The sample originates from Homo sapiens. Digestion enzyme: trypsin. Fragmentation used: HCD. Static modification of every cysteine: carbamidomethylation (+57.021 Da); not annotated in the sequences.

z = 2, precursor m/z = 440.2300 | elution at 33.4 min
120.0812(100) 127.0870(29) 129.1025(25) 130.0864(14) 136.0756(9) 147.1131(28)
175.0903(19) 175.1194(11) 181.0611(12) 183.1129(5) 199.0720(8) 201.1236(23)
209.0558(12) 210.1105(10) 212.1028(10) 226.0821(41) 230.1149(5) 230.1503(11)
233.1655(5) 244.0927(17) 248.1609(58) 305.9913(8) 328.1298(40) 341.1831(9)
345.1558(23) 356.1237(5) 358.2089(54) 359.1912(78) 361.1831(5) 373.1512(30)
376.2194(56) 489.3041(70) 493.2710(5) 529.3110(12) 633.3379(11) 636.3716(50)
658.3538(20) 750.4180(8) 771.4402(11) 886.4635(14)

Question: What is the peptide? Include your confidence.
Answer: ENFLQTK [very likely, 90%]

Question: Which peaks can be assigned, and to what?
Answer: 120.0812 imm(F) | 129.1025 y1-H2O | 130.0864 y1-NH3 | 147.1131 y1 | 212.1028 int(QT-H2O) | 226.0821 b2-H2O | 230.1149 int(QT) | 230.1503 y2-H2O | 244.0927 b2 | 248.1609 y2 | 358.2089 y3-H2O | 359.1912 y3-NH3 | 373.1512 b3-H2O | 376.2194 y3 | 489.3041 y4 | 636.3716 y5 | 750.4180 y6